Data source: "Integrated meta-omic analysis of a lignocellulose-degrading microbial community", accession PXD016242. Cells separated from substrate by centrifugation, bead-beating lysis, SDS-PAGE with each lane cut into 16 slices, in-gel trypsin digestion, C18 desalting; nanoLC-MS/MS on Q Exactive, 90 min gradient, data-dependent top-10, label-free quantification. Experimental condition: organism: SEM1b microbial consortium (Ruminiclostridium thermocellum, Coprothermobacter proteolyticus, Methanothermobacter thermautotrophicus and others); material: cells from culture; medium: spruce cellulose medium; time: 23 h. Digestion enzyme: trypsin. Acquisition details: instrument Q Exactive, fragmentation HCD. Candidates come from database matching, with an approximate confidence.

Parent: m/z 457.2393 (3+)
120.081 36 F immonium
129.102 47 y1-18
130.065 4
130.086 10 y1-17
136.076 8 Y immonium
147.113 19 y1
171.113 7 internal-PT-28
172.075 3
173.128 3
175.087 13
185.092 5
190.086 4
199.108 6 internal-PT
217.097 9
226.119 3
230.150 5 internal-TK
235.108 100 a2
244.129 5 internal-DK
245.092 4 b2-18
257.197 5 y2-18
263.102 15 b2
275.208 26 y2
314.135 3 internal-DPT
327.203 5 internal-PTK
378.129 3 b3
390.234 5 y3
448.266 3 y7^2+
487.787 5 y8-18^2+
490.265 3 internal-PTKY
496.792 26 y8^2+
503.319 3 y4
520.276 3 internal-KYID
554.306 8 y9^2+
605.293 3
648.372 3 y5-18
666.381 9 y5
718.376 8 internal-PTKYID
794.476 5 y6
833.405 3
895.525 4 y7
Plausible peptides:
#1 DFDPTKYIDKK	confident
Modified residues: none
Formula: C63H96N14O20
Monoisotopic mass: 1368.6925 Da
Explained intensity: 89%
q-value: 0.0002
Protein's organism: Acetivibrio thermocellus
Neutral mass: 1368.696 Da